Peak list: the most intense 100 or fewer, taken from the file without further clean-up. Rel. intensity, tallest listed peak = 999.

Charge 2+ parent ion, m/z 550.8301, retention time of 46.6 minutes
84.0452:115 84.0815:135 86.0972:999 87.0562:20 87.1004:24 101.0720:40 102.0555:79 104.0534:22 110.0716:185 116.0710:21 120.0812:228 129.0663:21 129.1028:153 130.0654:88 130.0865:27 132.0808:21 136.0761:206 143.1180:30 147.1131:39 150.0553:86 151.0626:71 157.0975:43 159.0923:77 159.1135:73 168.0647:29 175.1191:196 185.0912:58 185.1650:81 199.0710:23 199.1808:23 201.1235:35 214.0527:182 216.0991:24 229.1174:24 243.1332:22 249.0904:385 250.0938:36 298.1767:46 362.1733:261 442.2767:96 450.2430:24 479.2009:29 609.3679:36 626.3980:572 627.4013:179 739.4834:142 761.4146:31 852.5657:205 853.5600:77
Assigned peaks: 84.0452 -> Q-NH3 immonium, 86.0972 -> L/I immonium, 87.1004 -> L/I immonium 13C, 101.0720 -> Q immonium, 104.0534 -> M immonium, 175.1191 -> y1, 185.0912 -> b2-CH4SO, 249.0904 -> b2, 250.0938 -> b2 13C, 298.1767 -> b3-CH4SO, 362.1733 -> b3, 609.3679 -> y5-NH3, 626.3980 -> y5, 627.4013 -> y5 13C, 739.4834 -> y6, 852.5657 -> y7
Potential peptides:
* TM(ox)LLPLLQR (almost certain)
Error: +3.0 ppm | Share of listed intensity explained: 59% | Bonds covered: 4 of 8 | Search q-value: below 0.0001 | From protein: CDP-diacylglycerol--glycerol-3-phosphate 3-phosphatidyltransferase, mitochondrial (Pgs1, Q8BHF7) | Protein positions: 174-182 | Taxon: Mus musculus | Precursor neutral mass: 1099.646 Da

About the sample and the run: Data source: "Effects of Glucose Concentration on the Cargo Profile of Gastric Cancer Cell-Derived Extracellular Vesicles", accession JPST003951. Source organism: Mus musculus. The study asks how glucose availability shapes the cargo of extracellular vesicles released by gastric cancer cells. GAN-KP mouse gastric cancer cells were cultured in normal glucose, high glucose or long-term high glucose (a model of chronic diabetes), and EVs from the conditioned media were profiled by proteomics and transcriptomics. Digestion protease: trypsin. Run on Q Exactive.